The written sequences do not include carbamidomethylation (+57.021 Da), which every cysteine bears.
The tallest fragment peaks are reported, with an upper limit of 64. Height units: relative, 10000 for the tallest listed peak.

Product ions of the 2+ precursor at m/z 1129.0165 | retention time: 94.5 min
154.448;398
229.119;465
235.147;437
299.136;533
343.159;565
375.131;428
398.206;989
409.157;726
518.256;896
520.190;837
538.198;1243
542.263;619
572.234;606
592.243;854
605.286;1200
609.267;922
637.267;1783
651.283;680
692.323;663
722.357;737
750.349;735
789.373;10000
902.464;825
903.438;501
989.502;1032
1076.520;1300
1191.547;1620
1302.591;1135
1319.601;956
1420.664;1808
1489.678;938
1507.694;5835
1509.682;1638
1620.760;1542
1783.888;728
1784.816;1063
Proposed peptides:
1) VEGGMYISTQDSSLPSSGNEAK (confidence 99%)
Mods: none | Intensity explained: 78% | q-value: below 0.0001 | Organism: Aquifex aeolicus | Measured neutral mass: 2256.018 Da
Peak identities: 518.256 is y5 | 605.286 is y6 | 692.323 is y7 | 789.373 is y8 | 902.464 is y9 | 989.502 is y10 | 1076.520 is y11 | 1191.547 is y12 | 1319.601 is y13 | 1420.664 is y14 | 1507.694 is y15 | 1620.760 is y16 | 229.119 is b2 | 343.159 is b4 | 637.267 is b6 | 750.349 is b7 | 1302.591 is y13-NH3 | 1489.678 is y15-H2O | 609.267 is a6 | 722.357 is a7 | 375.131 is internal-EGGM | 409.157 is internal-GGMY | 572.234 is internal-PSSGNE

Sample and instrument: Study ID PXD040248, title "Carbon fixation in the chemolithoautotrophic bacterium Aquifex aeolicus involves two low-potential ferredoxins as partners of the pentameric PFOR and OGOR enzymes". Sample organism: Aquifex aeolicus. The sample: strain: VF5; material: cells; medium: SME mineral medium with thiosulfate under H2/CO2; time: late exponential phase; extract: total protein extract (5% SDS), S-Trap digestion. The proteins were cleaved with trypsin. The mass spectrometer used was Q Exactive, with HCD as the fragmentation method.